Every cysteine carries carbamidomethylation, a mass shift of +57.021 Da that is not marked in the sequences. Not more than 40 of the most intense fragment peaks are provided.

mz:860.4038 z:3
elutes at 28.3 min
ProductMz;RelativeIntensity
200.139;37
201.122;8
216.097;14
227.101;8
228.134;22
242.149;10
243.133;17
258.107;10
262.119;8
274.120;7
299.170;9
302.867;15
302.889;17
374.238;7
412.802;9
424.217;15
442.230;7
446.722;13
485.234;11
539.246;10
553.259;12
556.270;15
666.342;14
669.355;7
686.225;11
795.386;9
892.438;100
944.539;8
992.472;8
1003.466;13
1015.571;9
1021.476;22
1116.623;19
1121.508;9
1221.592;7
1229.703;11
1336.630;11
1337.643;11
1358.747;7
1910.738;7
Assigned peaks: 424.22 y3; 553.26 y4; 666.34 y5; 795.39 y6; 892.44 y7; 446.72 y7²⁺; 1021.48 y8; 1221.59 y10; 1336.63 y11; 228.13 b2; 299.17 b3; 485.23 b5; 556.27 b6; 669.36 b7; 1003.47 y8-H2O; 539.25 b6-NH3; 200.14 a2; 201.12 int SL; 216.10 int TN; 227.10 int EP; 243.13 int IE; 258.11 int ADA; 1337.64 y11 iso1
Candidate sequences:
1. NLADAAIETNTEDSLEPELENYK, 99%
Modified residues: none
Calculated mass: 2578.1922 Da
Error: -1.0 ppm
Share of listed intensity explained: 70%
Bond coverage: 13 of 22
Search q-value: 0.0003
Organism: Mus musculus
Precursor neutral mass: 2578.190 Da
Order taken from the database: N1-L2, D4-A5, E8-E12, S14-L15, N21-K23

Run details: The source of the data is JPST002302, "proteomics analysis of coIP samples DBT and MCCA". The analysed material came from Mus musculus. Sample details: treatment: anti-MCCA antibody pull-down. Digestion was done with trypsin. Acquired on Q Exactive with HCD.